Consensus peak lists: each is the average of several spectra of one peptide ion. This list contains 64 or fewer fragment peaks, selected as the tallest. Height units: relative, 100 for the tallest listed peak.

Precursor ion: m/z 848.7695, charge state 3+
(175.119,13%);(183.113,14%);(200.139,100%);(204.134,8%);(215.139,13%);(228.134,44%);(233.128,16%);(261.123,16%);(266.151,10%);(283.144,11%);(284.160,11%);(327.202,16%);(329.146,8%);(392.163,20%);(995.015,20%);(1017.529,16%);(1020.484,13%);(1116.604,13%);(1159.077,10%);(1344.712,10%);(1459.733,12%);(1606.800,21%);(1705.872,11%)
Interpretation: NIVNDPSVVFDDIVTN(+0.98)EQIQKR, probability 90%
Elemental formula: C110H178N30O39; Monoisotopic mass: 2543.2867 Da; Backbone bonds with an ion: 10 of 21; Protein match: Ribonucleoside-diphosphate reductase 1 subunit beta (nrdB, P69924); Residues: 129-150; Species: Escherichia coli
Interpreted peaks: 200.139 a2; 228.134 b2; 1606.800 y13; 995.015 y17(2+); 327.202 b3; 1017.529 y8; 175.119 y1; 1116.604 y9; 1459.733 y12; 1705.872 y14; 284.160 int. PSV; 1344.712 y11; 266.151 int. PSV-18; 1159.077 y20(2+); 329.146 int. VND

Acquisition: The sample was prepared from Escherichia coli. Precursor fragmentation: HCD.